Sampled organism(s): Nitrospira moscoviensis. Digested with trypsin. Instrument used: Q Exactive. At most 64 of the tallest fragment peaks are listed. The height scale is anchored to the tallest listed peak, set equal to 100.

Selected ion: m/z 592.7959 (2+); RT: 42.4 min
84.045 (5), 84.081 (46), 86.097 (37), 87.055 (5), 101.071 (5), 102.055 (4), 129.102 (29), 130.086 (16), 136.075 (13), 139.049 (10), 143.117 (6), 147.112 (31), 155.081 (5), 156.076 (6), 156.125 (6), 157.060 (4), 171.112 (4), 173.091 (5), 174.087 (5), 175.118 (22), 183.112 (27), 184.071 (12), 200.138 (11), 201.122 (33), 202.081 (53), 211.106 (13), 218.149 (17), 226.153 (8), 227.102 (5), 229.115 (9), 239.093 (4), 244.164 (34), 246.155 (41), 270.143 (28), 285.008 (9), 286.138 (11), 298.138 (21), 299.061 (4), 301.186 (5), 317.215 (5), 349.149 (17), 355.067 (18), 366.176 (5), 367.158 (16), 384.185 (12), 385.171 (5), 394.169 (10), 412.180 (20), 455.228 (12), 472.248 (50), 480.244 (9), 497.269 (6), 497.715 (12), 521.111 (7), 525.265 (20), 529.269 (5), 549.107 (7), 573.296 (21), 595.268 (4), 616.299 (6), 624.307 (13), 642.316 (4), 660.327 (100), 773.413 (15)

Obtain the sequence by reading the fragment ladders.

A precursor at m/z 592.7959 with charge 2+ means a neutral mass of 1183.577 Da.

We read the y series from the C-terminus, starting from water plus a proton (19.018):
y1 175.118: +156.100 = R
y2 246.155: +71.037 = A
y4 472.248: +226.093 = possibly E + P
y5 573.296: +101.048 = T
y6 660.327: +87.031 = S
y7 773.413: +113.086 = L/I
Gap from the last y ion to MH+: 411.17 = an unassigned stretch

Start at 1.007 (a proton) and follow the b series from the N-terminus:
b? 211.106: +210.099 = an unassigned stretch
b? 298.138: +87.032 = S
b? 412.180: +114.042 = N
b? 525.265: +113.085 = L/I

The steps fix [210.099 Da]SNLST[226.093 Da]AR, where a mass stands for residues that they leave open. L stands for leucine or isoleucine, which have the same mass.

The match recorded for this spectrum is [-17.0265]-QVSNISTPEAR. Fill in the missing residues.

210.099 Da is [-17.0265]-QV, whose residues add up to 210.100.
226.093 Da is PE, whose residues add up to 226.095.
Calculated mass 1183.583 Da; observed 1183.577 Da.

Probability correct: 0.99
Fragment assignments:
84.045,a1+
86.097,Imm-L/I
87.055,Imm-N
101.071,Imm-Q
102.055,Imm-E
174.087,internal SN-CO
175.118,y1+
183.112,a2+
184.071,internal SN-H2O
201.122,internal IS
202.081,internal SN
211.106,b2+
227.102,internal PE
246.155,y2+
270.143,a3+
286.138,internal STP
298.138,b3+
384.185,a4+
394.169,b4-H2O+
412.180,b4+
472.248,y4+
497.269,a5+
525.265,b5+
573.296,y5+
595.268,b6-NH3+
642.316,y6-H2O+
660.327,y6+
773.413,y7+